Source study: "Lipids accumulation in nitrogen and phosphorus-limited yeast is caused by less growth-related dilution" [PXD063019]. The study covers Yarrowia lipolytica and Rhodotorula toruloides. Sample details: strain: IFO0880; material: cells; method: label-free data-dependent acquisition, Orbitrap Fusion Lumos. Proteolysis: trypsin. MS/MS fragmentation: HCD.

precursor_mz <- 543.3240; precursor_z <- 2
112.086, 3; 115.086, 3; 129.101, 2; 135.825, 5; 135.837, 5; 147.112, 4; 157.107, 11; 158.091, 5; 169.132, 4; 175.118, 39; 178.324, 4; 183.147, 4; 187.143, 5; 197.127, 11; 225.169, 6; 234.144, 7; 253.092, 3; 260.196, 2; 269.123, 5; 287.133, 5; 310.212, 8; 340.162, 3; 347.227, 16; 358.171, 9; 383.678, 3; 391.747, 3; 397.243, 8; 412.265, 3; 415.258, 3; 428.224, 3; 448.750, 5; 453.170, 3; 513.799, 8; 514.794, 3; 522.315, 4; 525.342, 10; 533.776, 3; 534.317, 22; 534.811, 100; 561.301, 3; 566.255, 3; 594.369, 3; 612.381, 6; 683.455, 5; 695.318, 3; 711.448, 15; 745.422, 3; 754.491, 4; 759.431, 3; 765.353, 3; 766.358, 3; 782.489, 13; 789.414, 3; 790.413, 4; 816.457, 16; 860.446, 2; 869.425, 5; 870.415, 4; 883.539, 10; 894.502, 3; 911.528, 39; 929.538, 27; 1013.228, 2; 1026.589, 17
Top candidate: RIAAISVAER, 0.99
Monoisotopic mass: 1084.6353 Da
Precursor mass error: -1.7 ppm
Share of listed intensity explained: 68%
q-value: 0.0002
Neutral mass: 1084.633 Da
What each peak is: 534.811 [precursor-NH3++], 175.118 [y1], 911.528 [b9], 929.538 [y9], 534.317 [precursor-H2O++], 816.457 [y8], 347.227 [b7-H2O++], 711.448 [b7], 782.489 [b8], 157.107 [y1-H2O], 525.342 [b5], 883.539 [a9], 358.171 [y3-NH3], 612.381 [b6], 287.133 [y2-NH3], 158.091 [y1-NH3], 683.455 [a7], 754.491 [a8], 745.422 [y7], 412.265 [b4], 561.301 [y5], 594.369 [b6-H2O], 112.086 [immonium R-NH3], 391.747 [b8++], 894.502 [b9-NH3]